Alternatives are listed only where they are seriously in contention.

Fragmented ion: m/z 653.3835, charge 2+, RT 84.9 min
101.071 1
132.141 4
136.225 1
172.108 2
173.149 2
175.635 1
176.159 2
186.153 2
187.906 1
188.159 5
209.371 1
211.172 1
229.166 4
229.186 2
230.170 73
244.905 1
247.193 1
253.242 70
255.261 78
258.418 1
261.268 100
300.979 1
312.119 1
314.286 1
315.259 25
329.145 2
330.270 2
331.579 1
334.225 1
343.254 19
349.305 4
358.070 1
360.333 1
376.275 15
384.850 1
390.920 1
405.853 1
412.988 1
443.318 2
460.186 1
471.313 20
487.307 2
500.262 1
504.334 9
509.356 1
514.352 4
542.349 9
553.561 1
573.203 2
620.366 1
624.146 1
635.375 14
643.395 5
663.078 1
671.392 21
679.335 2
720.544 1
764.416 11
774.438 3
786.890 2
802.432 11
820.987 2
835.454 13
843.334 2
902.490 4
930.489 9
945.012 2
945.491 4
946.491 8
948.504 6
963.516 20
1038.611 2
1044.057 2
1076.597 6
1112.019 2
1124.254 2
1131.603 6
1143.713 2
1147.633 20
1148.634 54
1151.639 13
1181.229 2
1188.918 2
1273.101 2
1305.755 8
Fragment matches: 230.170 intact tag | 315.259 a1 | 671.392 b4 | 963.516 y6 | 471.313 b2 | 343.254 b1 | 376.275 y1 | 635.375 y3 | 835.454 y5 | 764.416 y4 | 802.432 b5 | 542.349 b3 | 504.334 y2 | 930.489 b6 | 946.491 y6-NH3 | 1305.755 parent | 643.395 a4 | 902.490 a6 | 514.352 a3 | 774.438 a5 | 443.318 a2 | 487.307 y2-NH3 | 329.145 int(QAE) | 460.186 int(QAEM) | 101.071 Imm-Q
Hits:
  (+229.16)-IQAEMQK(+229.16), very high
Mods: a TMT 6/10/11-plex tag on the N-terminus and a TMT 6/10/11-plex tag on K7; Chemical formula: C51[13C]8H102N12[15N]2O16S; Theoretical neutral mass: 1304.7528 Da; Error: -0.3 ppm; Explained intensity: 41%; Protein: Uncharacterized protein (MGAL_10B077567, A0A8B6HIW0); Position in protein: 306-312; Species: Mytilus galloprovincialis; Stretches of unproven order: none

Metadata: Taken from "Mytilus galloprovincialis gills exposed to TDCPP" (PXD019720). Biological source: Mytilus galloprovincialis. Mediterranean mussels were exposed for 7 and 28 days to seawater (control), an acetone solvent control, or 10 µg/L of the flame retardant TDCPP, and their gill proteomes were compared. Gill protein pools from the six treatments were labelled with TMT 6-plex, with one pool per treatment in each of three multiplexed experiments. Each experiment was split into eight high-pH reversed-phase fractions. The sample: run type: fraction series; material: gills; mixed conditions: control, solvent control (acetone) and TDCPP 10 µg/L at 7 and 28 days; extract: high pH reversed-phase peptide fraction; fraction: fraction 5. Cleaved with trypsin. MS/MS acquired on LTQ Orbitrap Elite.